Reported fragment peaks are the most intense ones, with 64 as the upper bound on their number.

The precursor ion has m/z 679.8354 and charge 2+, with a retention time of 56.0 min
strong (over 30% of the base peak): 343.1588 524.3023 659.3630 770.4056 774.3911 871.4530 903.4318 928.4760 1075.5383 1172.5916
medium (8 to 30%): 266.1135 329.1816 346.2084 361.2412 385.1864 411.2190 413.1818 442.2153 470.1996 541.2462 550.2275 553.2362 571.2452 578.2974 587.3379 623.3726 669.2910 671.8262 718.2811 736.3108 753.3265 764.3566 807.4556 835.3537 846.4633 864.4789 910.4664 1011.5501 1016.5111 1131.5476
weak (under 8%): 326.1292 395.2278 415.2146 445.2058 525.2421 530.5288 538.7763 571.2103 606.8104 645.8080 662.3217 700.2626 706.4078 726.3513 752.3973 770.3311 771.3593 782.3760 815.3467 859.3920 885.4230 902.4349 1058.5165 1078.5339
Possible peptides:
* EGPFGTM[+15.9949]VYTIK (confident, 99%)
Mods: oxidation on M7 | Elemental formula: C62H95N13O19S | Theoretical neutral mass: 1357.6588 Da | Precursor mass error: -1.9 ppm | Share of listed intensity explained: 52% | Bonds covered: 8 of 11 | Protein: Metalloproteinase inhibitor 3 (TIMP3, P79121) | Position in protein: 54-65 | Species: Bos taurus | Observed mass: 1357.656 Da
Fragment assignments: 266.1135: b3-H2O, 361.2412: y3, 413.1818: b4-H2O, 470.1996: b5-H2O, 524.3023: y4, 550.2275: int(PFGTM[+15.9949]), 571.2452: b6-H2O, 623.3726: y5, 706.4078: y6-CH4SO, 718.2811: b7-H2O, 752.3973: y6-H2O, 770.4056: y6, 771.3593: b8-CH4SO, 807.4556: y7-CH4SO, 835.3537: b8, 864.4789: y8-CH4SO, 871.4530: y7, 910.4664: y8-H2O, 928.4760: y8, 1058.5165: y9-NH3, 1075.5383: y9, 1172.5916: y10

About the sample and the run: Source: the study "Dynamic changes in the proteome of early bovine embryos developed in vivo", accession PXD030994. Organism: Bos taurus. Conditions of this sample: strain: Holstein (donor dams); material: pooled embryos; setting: developed in vivo; time: 8-12 cell stage. The protein sample was treated with trypsin for digestion. Instrument of acquisition: timsTOF Pro.